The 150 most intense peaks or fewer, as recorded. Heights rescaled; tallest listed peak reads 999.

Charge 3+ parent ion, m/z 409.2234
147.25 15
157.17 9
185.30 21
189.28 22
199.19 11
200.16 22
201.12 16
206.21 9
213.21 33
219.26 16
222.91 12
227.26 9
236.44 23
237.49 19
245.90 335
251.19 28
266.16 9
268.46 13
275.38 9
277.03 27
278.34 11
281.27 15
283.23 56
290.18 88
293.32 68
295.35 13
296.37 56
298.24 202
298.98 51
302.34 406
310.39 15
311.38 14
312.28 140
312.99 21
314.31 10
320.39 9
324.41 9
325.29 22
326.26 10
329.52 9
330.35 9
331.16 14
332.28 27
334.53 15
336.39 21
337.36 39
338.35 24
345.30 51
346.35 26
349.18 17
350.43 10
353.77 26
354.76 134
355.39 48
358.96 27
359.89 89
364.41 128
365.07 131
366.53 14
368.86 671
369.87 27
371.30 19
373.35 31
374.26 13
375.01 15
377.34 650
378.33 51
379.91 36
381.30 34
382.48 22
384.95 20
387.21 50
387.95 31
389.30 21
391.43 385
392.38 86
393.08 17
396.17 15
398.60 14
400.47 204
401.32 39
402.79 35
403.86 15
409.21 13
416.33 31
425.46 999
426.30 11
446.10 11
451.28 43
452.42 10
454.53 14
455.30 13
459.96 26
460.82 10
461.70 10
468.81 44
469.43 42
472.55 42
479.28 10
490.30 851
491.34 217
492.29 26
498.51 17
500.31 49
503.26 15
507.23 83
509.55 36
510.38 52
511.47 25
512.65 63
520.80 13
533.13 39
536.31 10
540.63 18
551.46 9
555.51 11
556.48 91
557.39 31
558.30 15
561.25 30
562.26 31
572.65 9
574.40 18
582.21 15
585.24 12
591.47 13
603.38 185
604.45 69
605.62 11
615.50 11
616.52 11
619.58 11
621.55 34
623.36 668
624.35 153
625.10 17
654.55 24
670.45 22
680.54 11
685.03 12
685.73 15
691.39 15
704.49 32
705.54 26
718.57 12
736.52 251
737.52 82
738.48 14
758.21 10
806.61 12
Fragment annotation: 290.18 y(2) +DR, 377.34 y(3) +S, 490.30 y(4) +L, 245.90 y(4)^2, 603.38 y(5) +I, 302.34 y(5)^2, 623.36 b(6), 312.28 b(6)^2, 736.52 b(7) +I, 368.86 b(7)^2, 425.46 b(8)^2 +L, 468.81 b(9)^2 +S, 359.89 b(7)-18^2, 378.33 y(3) M+1, 491.34 y(4) M+1, 604.45 y(5) M+1, 624.35 b(6) M+1, 737.52 b(7) M+1
Top candidate: DGHSLIILSDR, probability 0.99
Chemical formula: C52H88N16O18
Theoretical neutral mass: 1224.6463 Da
Bonds covered: 4 of 10
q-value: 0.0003
Order not shown by the fragments: D1-I6, D10-R11

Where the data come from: The study covers Bathymodiolus thermophilus and Bathymodiolus azoricus. Sample conditions: material: gill tissue. Peptides were produced with trypsin as the protease. Fragment masses are of low resolution, good to about 0.5 m/z.